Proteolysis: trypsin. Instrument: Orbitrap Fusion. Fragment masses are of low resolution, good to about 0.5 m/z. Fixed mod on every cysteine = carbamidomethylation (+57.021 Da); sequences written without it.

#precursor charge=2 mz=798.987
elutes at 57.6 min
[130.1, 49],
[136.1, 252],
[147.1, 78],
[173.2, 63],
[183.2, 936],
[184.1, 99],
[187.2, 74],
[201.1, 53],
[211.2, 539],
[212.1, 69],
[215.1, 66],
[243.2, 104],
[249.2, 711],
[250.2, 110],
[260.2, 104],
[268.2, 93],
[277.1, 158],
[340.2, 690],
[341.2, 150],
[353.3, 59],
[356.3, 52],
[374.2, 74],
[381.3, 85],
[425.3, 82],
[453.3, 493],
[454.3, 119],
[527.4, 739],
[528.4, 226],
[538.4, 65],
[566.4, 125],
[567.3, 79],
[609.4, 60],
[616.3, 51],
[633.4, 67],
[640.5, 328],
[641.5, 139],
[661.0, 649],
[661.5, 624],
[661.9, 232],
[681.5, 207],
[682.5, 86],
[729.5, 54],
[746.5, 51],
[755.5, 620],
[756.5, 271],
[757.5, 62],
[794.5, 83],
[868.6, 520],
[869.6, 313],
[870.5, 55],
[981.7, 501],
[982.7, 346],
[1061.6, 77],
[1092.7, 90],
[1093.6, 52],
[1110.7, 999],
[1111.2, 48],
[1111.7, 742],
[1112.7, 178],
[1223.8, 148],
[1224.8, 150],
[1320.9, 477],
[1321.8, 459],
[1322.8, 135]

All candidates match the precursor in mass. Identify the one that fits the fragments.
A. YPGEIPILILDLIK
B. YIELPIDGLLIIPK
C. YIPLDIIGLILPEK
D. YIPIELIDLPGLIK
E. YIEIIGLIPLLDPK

Answer: D
Count the b and y ions that match: 4 for A, 8 for B, 10 for C, 16 for D and 6 for E.

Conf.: 0.99
Fragment matches: 130.1 -> y1-NH3, 147.1 -> y1, 243.2 -> y2-NH3, 249.2 -> a2, 260.2 -> y2, 277.1 -> b2, 374.2 -> b3, 527.4 -> y5, 528.4 -> y5 M+1, 616.3 -> b5, 640.5 -> y6, 641.5 -> y6 M+1, 661.0 -> y12(2+), 729.5 -> b6, 755.5 -> y7, 756.5 -> y7 M+1, 868.6 -> y8, 869.6 -> y8 M+1, 981.7 -> y9, 982.7 -> y9 M+1, 1092.7 -> y10-H2O, 1110.7 -> y10, 1223.8 -> y11, 1224.8 -> b11, 1320.9 -> y12, 1321.8 -> y12 M+1